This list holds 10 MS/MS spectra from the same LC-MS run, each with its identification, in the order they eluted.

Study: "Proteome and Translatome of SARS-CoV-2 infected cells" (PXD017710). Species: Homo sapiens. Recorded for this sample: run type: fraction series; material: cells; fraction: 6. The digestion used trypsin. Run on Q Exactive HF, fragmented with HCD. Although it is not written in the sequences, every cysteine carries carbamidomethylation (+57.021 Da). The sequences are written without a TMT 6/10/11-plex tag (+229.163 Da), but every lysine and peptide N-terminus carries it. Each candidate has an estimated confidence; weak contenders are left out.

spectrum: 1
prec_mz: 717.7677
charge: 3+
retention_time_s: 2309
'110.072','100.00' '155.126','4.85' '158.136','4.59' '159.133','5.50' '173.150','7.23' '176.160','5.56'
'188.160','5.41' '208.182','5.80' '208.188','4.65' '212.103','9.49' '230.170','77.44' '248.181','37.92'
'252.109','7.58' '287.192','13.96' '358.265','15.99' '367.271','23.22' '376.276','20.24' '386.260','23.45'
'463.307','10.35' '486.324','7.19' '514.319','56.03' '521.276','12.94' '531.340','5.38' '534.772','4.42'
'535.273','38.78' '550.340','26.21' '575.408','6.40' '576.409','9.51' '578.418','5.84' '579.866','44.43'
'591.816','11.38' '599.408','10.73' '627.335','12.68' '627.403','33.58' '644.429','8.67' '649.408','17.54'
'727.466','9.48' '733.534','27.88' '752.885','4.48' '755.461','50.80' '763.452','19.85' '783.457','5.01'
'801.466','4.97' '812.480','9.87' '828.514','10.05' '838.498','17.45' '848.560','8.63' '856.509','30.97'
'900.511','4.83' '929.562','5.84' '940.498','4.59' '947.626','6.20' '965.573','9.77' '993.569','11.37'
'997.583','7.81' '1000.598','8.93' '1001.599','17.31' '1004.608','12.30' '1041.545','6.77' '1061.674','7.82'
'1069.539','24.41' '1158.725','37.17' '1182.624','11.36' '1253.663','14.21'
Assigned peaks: 376.276 [y(1)]; 733.534 [y(2)]; 367.271 [y(2)++]; 848.560 [y(3)]; 947.626 [y(4)]; 1061.674 [y(5)]; 531.340 [y(5)++]; 1158.725 [y(6)]; 579.866 [y(6)++]; 287.192 [b(1)]; 386.260 [b(2)]; 514.319 [b(3)]; 627.403 [b(4)]; 755.461 [b(5)]; 856.509 [b(6)]; 993.569 [b(7)]; 838.498 [b(6)-H2O]; 358.265 [a(2)]; 486.324 [a(3)]; 599.408 [a(4)]; 727.466 [a(5)]; 828.514 [a(6)]; 965.573 [a(7)]; 212.103 [int PN]; 783.457 [int PNVDK]; 110.072 [Imm-H]; 230.170 [tag ion]
Peptide: GVQLQTHPNVDKK [near certain]
PTMs: only the fixed ones

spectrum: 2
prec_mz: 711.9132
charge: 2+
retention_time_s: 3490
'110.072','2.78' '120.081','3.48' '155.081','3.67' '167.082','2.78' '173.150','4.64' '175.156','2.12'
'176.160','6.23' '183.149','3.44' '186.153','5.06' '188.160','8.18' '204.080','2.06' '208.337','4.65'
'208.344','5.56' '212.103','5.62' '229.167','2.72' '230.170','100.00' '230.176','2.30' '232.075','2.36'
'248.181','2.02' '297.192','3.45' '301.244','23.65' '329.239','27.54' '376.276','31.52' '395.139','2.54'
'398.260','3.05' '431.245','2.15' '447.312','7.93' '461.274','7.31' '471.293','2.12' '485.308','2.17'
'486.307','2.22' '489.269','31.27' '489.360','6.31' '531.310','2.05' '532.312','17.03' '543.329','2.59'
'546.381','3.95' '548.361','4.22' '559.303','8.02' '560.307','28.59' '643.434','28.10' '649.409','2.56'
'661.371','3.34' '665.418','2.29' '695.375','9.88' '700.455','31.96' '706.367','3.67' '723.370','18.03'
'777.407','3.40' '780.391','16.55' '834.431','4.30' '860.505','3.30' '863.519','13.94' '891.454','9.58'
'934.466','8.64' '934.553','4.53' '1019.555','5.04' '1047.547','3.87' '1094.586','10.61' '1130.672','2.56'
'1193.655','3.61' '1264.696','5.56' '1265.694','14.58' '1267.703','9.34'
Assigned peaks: 376.276 [y(1)]; 489.360 [y(2)]; 546.381 [y(3)]; 643.434 [y(4)]; 700.455 [y(5)]; 863.519 [y(6)]; 934.553 [y(7)]; 1094.586 [y(8)]; 329.239 [b(1)]; 489.269 [b(2)]; 560.307 [b(3)]; 723.370 [b(4)]; 780.391 [b(5)]; 934.466 [b(7)]; 1047.547 [b(8)]; 301.244 [a(1)]; 461.274 [a(2)]; 532.312 [a(3)]; 695.375 [a(4)]; 1019.555 [a(8)]; 155.081 [int GP]; 204.080 [int CA-CO]; 212.103 [int GPG]; 232.075 [int CA]; 395.139 [int CAY]; 230.170 [tag ion]
Peptide: VCAYGPGLK [near certain]
PTMs: only the fixed ones

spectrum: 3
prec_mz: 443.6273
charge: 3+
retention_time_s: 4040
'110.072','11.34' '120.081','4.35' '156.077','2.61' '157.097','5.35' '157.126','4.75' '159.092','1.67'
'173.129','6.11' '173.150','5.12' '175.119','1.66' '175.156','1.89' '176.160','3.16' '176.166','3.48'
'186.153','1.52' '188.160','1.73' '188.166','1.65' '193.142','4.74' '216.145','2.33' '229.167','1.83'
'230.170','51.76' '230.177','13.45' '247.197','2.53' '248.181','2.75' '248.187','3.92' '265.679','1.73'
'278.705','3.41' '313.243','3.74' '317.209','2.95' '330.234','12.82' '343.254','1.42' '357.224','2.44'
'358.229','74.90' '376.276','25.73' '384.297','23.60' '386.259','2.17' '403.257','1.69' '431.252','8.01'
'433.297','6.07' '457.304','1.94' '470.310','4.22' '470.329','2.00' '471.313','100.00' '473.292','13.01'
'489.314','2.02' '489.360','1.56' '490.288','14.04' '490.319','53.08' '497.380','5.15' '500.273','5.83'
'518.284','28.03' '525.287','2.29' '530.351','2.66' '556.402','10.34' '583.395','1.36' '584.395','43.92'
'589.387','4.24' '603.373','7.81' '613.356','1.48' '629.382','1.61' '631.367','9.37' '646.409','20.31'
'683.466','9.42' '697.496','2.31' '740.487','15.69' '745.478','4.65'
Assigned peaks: 376.276 [y(1)]; 490.319 [y(2)]; 589.387 [y(3)]; 646.409 [y(4)]; 745.478 [y(5)]; 358.229 [b(1)]; 471.313 [b(2)]; 584.395 [b(3)]; 683.466 [b(4)]; 740.487 [b(5)]; 473.292 [y(2)-NH3]; 629.382 [y(4)-NH3]; 330.234 [a(1)]; 556.402 [a(3)]; 157.097 [int VG]; 230.170 [tag ion]
Peptide: QLIVGVNK [near certain]
PTMs: only the fixed ones

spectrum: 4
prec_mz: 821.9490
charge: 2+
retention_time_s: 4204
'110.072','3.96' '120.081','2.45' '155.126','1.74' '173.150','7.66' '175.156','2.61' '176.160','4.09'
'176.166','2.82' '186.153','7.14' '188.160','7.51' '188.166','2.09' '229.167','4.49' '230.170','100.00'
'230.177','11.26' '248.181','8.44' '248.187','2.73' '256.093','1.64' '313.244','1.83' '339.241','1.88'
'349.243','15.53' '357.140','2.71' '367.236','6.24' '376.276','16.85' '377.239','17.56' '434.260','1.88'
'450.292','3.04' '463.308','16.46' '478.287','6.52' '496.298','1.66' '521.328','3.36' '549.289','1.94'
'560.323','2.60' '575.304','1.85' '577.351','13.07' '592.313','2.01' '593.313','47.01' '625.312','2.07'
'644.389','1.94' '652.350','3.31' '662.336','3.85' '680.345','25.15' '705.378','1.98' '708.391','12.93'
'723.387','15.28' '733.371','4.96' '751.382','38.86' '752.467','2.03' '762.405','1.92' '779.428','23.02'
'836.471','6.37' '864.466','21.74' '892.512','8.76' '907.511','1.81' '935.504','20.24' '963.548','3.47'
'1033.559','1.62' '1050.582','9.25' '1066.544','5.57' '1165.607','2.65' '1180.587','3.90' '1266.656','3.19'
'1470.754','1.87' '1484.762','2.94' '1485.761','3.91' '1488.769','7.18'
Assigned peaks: 376.276 [y(1)]; 463.308 [y(2)]; 577.351 [y(3)]; 708.391 [y(4)]; 779.428 [y(5)]; 892.512 [y(6)]; 963.548 [y(7)]; 1050.582 [y(8)]; 1165.607 [y(9)]; 1266.656 [y(10)]; 377.239 [b(1)]; 478.287 [b(2)]; 593.313 [b(3)]; 680.345 [b(4)]; 751.382 [b(5)]; 864.466 [b(6)]; 935.504 [b(7)]; 1066.544 [b(8)]; 1180.587 [b(9)]; 560.323 [y(3)-NH3]; 762.405 [y(5)-NH3]; 1033.559 [y(8)-NH3]; 575.304 [b(3)-H2O]; 662.336 [b(4)-H2O]; 733.371 [b(5)-H2O]; 349.243 [a(1)]; 450.292 [a(2)]; 652.350 [a(4)]; 723.387 [a(5)]; 836.471 [a(6)]; 907.511 [a(7)]; 120.081 [Imm-F]; 230.170 [tag ion]
Peptide: FTDSAIAMNSK [near certain]
PTMs: only the fixed ones

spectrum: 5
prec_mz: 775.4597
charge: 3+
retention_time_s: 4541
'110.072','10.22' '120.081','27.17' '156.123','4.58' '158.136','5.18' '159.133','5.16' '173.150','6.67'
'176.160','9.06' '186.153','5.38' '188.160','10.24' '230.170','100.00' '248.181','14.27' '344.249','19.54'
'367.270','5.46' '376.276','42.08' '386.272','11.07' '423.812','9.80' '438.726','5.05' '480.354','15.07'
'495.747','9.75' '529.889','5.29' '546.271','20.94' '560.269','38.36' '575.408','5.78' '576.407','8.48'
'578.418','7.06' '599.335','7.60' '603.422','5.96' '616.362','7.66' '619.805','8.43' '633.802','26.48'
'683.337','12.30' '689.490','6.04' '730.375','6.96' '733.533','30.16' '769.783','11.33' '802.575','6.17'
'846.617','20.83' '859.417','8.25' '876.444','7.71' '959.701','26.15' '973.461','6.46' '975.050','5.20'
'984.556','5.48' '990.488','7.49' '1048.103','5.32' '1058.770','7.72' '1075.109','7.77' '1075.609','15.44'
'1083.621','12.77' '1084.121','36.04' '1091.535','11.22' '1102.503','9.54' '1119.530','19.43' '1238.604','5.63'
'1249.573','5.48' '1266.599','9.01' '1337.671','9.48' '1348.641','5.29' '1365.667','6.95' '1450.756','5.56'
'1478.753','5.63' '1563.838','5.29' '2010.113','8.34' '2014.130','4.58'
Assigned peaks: 376.276 [y(1)]; 733.533 [y(2)]; 367.270 [y(2)++]; 846.617 [y(3)]; 423.812 [y(3)++]; 959.701 [y(4)]; 480.354 [y(4)++]; 1058.770 [y(5)]; 529.889 [y(5)++]; 603.422 [y(6)++]; 386.272 [b(1)]; 616.362 [b(3)]; 876.444 [b(5)]; 438.726 [b(5)++]; 990.488 [b(6)]; 495.747 [b(6)++]; 1119.530 [b(7)]; 560.269 [b(7)++]; 1266.599 [b(8)]; 633.802 [b(8)++]; 1365.667 [b(9)]; 683.337 [b(9)++]; 1478.753 [b(10)]; 975.050 [b(12)++]; 599.335 [b(3)-NH3]; 730.375 [b(4)-NH3]; 859.417 [b(5)-NH3]; 973.461 [b(6)-NH3]; 1102.503 [b(7)-NH3]; 1249.573 [b(8)-NH3]; 1348.641 [b(9)-NH3]; 1091.535 [a(7)]; 1238.604 [a(8)]; 1337.671 [a(9)]; 1450.756 [a(10)]; 769.783 [prec-NH3+++]; 120.081 [Imm-F]; 230.170 [tag ion]
Peptide: RTEMENEFVLIKK [near certain]
PTMs: only the fixed ones

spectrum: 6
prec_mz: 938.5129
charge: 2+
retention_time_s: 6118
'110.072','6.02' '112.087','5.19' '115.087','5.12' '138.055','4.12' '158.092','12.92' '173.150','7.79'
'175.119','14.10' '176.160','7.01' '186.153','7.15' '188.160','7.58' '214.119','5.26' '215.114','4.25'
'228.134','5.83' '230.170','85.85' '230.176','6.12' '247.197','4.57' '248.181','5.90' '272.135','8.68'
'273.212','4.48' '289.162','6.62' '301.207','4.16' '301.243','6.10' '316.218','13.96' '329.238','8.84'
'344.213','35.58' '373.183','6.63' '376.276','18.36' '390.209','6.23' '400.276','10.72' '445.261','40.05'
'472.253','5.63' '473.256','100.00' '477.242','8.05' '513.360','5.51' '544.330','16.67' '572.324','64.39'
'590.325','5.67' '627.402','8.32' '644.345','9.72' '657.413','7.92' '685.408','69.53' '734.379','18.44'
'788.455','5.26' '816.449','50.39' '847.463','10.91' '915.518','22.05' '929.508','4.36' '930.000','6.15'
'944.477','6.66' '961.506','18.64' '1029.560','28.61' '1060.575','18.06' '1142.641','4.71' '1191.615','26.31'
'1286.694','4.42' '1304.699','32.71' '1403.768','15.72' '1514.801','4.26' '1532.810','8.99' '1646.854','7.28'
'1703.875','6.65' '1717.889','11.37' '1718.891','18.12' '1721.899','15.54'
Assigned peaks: 175.119 [y(1)]; 289.162 [y(3)]; 390.209 [y(4)]; 477.242 [y(5)]; 590.325 [y(6)]; 734.379 [y(8)]; 847.463 [y(9)]; 961.506 [y(10)]; 1060.575 [y(11)]; 1191.615 [y(12)]; 1304.699 [y(13)]; 1403.768 [y(14)]; 1532.810 [y(15)]; 344.213 [b(1)]; 473.256 [b(2)]; 572.324 [b(3)]; 685.408 [b(4)]; 816.449 [b(5)]; 915.518 [b(6)]; 1029.560 [b(7)]; 1142.641 [b(8)]; 1286.694 [b(10)]; 158.092 [y(1)-NH3]; 215.114 [y(2)-NH3]; 272.135 [y(3)-NH3]; 373.183 [y(4)-NH3]; 944.477 [y(10)-NH3]; 472.253 [y(10)-H2O++]; 644.345 [y(13)-NH3++]; 1514.801 [y(15)-H2O]; 316.218 [a(1)]; 445.261 [a(2)]; 544.330 [a(3)]; 657.413 [a(4)]; 788.455 [a(5)]; 929.508 [prec-H2O++]; 930.000 [prec-NH3++]; 214.119 [int VN]; 228.134 [int NI]; 112.087 [Imm-R-NH3]; 230.170 [tag ion]
Peptide: NEVLMVNIGSLSTGGR [near certain]
PTMs: only the fixed ones

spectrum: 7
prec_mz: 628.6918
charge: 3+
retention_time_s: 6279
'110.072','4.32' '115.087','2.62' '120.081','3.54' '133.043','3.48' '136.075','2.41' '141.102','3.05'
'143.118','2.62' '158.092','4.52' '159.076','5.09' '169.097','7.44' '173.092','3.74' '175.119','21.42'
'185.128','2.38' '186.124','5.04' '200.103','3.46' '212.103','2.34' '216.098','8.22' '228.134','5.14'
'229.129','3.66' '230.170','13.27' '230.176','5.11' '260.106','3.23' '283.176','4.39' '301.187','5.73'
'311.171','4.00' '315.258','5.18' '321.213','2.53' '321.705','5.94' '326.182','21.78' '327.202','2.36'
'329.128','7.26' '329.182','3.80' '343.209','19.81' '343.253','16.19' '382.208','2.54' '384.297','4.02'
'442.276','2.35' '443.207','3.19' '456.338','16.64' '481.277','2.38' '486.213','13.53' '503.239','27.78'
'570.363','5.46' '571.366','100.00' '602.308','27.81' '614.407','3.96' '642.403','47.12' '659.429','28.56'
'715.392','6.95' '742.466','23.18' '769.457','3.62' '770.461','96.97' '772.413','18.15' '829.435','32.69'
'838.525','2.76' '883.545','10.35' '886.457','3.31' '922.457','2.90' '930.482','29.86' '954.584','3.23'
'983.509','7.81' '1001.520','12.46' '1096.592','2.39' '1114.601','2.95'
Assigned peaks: 175.119 [y(1)]; 343.209 [y(3)]; 503.239 [y(4)]; 602.308 [y(5)]; 715.392 [y(6)]; 772.413 [y(7)]; 829.435 [y(8)]; 930.482 [y(9)]; 1001.520 [y(10)]; 1114.601 [y(11)]; 343.253 [b(1)]; 456.338 [b(2)]; 571.366 [b(3)]; 642.403 [b(4)]; 770.461 [b(5)]; 883.545 [b(6)]; 954.584 [b(7)]; 158.092 [y(1)-NH3]; 229.129 [y(2)-NH3]; 326.182 [y(3)-NH3]; 486.213 [y(4)-NH3]; 983.509 [y(10)-H2O]; 1096.592 [y(11)-H2O]; 315.258 [a(1)]; 614.407 [a(4)]; 742.466 [a(5)]; 141.102 [int PA-CO]; 159.076 [int TG]; 169.097 [int PA]; 173.092 [int AT]; 185.128 [int LA]; 200.103 [int AQ]; 216.098 [int TGG]; 228.134 [int GGL]; 260.106 [int VC]; 327.202 [int GGLV]; 329.128 [int CPA]; 329.182 [int TGGL]; 133.043 [Imm-C(cam)]; 230.170 [tag ion]
Peptide: LLDAQLATGGLVCPAR [near certain]
PTMs: only the fixed ones

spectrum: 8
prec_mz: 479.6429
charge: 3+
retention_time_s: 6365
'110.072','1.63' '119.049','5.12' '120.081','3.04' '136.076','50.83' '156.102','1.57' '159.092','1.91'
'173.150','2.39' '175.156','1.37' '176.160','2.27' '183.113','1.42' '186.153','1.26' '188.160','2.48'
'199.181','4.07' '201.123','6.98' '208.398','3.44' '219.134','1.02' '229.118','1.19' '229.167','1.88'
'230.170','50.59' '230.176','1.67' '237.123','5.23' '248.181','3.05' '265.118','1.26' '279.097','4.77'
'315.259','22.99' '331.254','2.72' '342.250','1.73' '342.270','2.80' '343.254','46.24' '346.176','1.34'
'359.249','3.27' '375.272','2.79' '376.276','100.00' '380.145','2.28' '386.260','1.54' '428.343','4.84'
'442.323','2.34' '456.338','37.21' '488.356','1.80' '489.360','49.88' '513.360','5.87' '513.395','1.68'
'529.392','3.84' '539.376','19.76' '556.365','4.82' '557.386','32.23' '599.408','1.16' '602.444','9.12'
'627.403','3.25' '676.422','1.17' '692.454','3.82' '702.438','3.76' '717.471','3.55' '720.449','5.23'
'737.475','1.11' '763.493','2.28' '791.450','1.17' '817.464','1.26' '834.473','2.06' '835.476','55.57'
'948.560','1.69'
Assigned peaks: 376.276 [y(1)]; 489.360 [y(2)]; 602.444 [y(3)]; 717.471 [y(4)]; 343.254 [b(1)]; 456.338 [b(2)]; 557.386 [b(3)]; 720.449 [b(4)]; 835.476 [b(5)]; 948.560 [b(6)]; 359.249 [y(1)-NH3]; 539.376 [b(3)-H2O]; 702.438 [b(4)-H2O]; 817.464 [b(5)-H2O]; 315.259 [a(1)]; 428.343 [a(2)]; 529.392 [a(3)]; 692.454 [a(4)]; 201.123 [int DL-CO]; 229.118 [int DL]; 237.123 [int TY-CO]; 265.118 [int TY]; 279.097 [int YD]; 380.145 [int TYD]; 136.076 [Imm-Y]; 230.170 [tag ion]
Peptide: IITYDLIK [near certain]
PTMs: only the fixed ones

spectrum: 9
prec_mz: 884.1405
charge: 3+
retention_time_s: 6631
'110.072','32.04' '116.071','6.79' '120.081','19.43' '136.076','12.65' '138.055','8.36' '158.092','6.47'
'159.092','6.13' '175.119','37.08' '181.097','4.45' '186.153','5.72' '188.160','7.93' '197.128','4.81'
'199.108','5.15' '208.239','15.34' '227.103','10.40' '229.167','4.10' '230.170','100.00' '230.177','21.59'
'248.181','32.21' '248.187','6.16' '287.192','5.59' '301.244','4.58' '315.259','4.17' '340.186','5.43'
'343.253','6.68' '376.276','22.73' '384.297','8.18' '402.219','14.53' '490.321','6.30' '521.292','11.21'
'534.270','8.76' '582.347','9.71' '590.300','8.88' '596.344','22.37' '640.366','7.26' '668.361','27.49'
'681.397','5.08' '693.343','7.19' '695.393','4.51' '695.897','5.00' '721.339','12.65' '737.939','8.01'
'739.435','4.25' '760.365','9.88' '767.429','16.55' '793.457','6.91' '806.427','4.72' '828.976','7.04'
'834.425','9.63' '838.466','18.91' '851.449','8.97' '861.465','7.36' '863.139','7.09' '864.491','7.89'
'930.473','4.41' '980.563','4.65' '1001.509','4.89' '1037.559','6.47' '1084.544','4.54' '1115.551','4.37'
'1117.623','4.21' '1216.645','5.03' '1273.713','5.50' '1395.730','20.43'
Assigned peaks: 175.119 [y(1)]; 534.270 [y(4)]; 760.365 [y(6)]; 930.473 [y(8)]; 1001.509 [y(9)]; 287.192 [b(1)]; 402.219 [b(2)]; 590.300 [b(4)]; 721.339 [b(5)]; 834.425 [b(6)]; 596.344 [b(7)++]; 695.393 [b(9)++]; 158.092 [y(1)-NH3]; 1084.544 [y(10)-CH4SO]; 1395.730 [y(13)-CH4SO]; 693.343 [a(5)]; 806.427 [a(6)]; 340.186 [int PEI]; 230.170 [tag ion]; 695.897 [b(9)++ isotope]
Peptide: GDTSMLKPTLM[Oxidation]AAVPEIMDR [near certain]
PTMs: oxidation on M11

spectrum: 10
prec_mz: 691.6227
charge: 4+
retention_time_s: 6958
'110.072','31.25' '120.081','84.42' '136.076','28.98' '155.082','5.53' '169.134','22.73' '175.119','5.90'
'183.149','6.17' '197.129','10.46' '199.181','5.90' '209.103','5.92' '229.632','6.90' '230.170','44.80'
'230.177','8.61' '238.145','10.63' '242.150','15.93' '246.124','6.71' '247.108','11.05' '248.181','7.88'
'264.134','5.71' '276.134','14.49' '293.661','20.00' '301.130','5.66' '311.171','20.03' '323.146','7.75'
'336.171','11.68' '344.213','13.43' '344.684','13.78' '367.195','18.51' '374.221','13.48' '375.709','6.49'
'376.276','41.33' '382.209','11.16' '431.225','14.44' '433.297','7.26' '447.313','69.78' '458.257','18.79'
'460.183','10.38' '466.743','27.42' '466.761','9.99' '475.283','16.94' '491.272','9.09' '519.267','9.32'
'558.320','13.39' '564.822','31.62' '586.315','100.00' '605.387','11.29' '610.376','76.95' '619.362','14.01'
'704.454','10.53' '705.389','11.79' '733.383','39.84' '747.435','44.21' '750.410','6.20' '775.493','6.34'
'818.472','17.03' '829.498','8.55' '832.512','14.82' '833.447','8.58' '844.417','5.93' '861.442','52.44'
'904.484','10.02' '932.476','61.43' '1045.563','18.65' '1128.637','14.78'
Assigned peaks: 376.276 [y(1)]; 447.313 [y(2)]; 610.376 [y(3)]; 747.435 [y(4)]; 374.221 [y(4)++]; 818.472 [y(5)]; 466.761 [y(6)++]; 1128.637 [y(8)]; 564.822 [y(8)++]; 344.213 [b(1)]; 458.257 [b(2)]; 586.315 [b(3)]; 733.383 [b(4)]; 861.442 [b(5)]; 932.476 [b(6)]; 1045.563 [b(7)]; 844.417 [b(5)-NH3]; 558.320 [a(3)]; 705.389 [a(4)]; 833.447 [a(5)]; 904.484 [a(6)]; 169.134 [int PV-CO]; 197.129 [int PV]; 209.103 [int AH]; 242.150 [int LQ]; 276.134 [int QF]; 301.130 [int HY]; 311.171 [int PVN]; 323.146 [int NAH]; 382.209 [int PVNA]; 519.267 [int PVNAH]; 110.072 [Imm-H]; 120.081 [Imm-F]; 136.076 [Imm-Y]; 230.170 [tag ion]
Peptide: NNQFQALLQYADPVNAHYAK [near certain]
PTMs: only the fixed ones